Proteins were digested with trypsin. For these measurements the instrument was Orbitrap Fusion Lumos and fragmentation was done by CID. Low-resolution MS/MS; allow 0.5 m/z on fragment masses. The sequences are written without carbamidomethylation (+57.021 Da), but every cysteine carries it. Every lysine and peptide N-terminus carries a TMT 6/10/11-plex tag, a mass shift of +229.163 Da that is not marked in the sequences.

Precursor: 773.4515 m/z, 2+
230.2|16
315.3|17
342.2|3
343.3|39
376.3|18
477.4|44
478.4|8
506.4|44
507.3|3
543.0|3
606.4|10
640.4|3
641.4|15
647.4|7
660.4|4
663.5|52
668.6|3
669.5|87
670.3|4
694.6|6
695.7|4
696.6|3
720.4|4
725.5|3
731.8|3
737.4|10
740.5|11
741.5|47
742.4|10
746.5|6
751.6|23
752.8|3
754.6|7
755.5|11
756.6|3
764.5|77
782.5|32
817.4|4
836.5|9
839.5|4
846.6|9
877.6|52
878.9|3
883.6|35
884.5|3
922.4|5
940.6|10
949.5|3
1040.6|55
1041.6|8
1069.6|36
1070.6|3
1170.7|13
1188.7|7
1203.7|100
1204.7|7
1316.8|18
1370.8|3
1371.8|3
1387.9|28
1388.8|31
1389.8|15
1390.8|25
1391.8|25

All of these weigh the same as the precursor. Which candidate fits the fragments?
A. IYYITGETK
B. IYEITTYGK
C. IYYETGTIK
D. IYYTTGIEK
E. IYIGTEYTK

(A)
b and y ions with a match: 16 for A, 6 for B, 9 for C, 9 for D and 9 for E.

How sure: 99%
Fragment assignments: 1203.7 y8 | 669.5 b3 | 1040.6 y7 | 663.5 y4 | 877.6 y6 | 506.4 b2 | 477.4 y2 | 343.3 b1 | 1069.6 b7 | 883.6 b5 | 782.5 b4 | 376.3 y1 | 315.3 a1 | 641.4 a3 | 1170.7 b8 | 606.4 y3 | 940.6 b6 | 754.6 a4 | 1204.7 y8 iso1 | 746.5 y5-H2O | 922.4 b6-H2O | 670.3 b3 iso1 | 507.3 b2 iso1 | 884.5 b5 iso1 | 1070.6 b7 iso1